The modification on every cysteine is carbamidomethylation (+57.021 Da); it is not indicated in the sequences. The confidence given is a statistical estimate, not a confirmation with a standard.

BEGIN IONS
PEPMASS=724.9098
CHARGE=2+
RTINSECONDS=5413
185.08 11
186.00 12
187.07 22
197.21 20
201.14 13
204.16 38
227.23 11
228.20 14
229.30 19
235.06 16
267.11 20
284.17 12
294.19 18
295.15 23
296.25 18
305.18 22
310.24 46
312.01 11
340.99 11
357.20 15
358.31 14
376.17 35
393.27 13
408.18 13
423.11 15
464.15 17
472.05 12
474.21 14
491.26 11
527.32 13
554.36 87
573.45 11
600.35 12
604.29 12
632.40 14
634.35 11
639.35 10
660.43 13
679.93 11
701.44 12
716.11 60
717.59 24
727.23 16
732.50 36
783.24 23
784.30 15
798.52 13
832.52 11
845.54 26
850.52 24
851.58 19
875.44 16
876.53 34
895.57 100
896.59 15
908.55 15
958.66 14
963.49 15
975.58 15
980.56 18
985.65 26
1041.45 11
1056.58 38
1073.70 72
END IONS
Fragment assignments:
y2	204.16
y3	305.18
y4	376.17
y5	491.26
y6	604.29
y7	717.59
y8	832.52
b6	732.50
b7	845.54
b8	958.66
b9	1073.70
b2-NH3	227.23
b5-NH3	600.35
b9-NH3	1056.58
precursor-H2O 2+	716.11
Top candidate: RSFLLDLLN[Deamidated]ATGK (prob. 99%)
Chemical formula: C65H109N17O20
Precursor error: +1.1 ppm
Intensity explained: 31%
Bond coverage: 7 of 12
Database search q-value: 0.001
Neutral mass: 1447.805 Da

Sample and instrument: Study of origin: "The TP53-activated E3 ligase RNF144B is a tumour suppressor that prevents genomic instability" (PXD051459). organism=Mus musculus. Conditions of this sample: material: oncogene-expressing (E1A, HRas G12V) mouse embryonic fibroblasts; genotype: Rnf144b knockdown (shRNA); medium: DMEM with 10% FBS. Protein cleavage by trypsin. Instrument and fragmentation method: Orbitrap Eclipse, HCD. Fragment masses are of low resolution, good to about 0.5 m/z.